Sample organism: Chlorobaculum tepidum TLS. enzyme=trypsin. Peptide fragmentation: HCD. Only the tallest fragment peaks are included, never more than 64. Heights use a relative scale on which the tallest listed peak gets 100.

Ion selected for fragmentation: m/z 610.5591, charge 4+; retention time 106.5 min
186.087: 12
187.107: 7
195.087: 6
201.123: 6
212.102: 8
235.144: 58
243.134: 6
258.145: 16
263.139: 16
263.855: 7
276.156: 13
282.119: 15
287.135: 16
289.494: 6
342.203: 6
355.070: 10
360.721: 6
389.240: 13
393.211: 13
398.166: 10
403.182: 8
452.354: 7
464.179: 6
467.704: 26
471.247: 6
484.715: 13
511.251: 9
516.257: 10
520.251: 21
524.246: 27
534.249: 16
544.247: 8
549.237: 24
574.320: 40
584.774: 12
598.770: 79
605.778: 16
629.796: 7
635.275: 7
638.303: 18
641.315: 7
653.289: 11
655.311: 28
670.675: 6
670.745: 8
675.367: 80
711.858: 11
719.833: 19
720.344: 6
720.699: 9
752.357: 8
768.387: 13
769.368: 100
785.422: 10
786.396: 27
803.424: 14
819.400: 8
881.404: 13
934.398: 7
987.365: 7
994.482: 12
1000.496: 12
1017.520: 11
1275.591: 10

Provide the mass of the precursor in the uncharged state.
Taking the proton mass 1.00728 off the m/z and then multiplying by 4 gives 2438.207 Da.

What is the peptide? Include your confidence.
VYSGHIESGHELIDVQTGQLEK
Reliability: firm
Alternatives: none

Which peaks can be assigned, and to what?
  186.087 int(GQ)
  195.087 int(GH)
  235.144 a2
  243.134 int(IE)
  258.145 y2-H2O
  263.139 b2
  276.156 y2
  282.119 int(SGH)
  287.135 int(QTG)
  342.203 int(LID)
  389.240 y3
  393.211 y7-H2O^2
  471.247 int(ELID)
  516.257 a5
  534.249 b10^2
  544.247 b5
  574.320 y5
  598.770 b11^2
  655.311 b12^2
  675.367 y6
  711.858 b13^2
  769.368 b14^2
  785.422 y7-H2O
  786.396 y7-NH3
  803.424 y7
  1000.496 y9-NH3
  1017.520 y9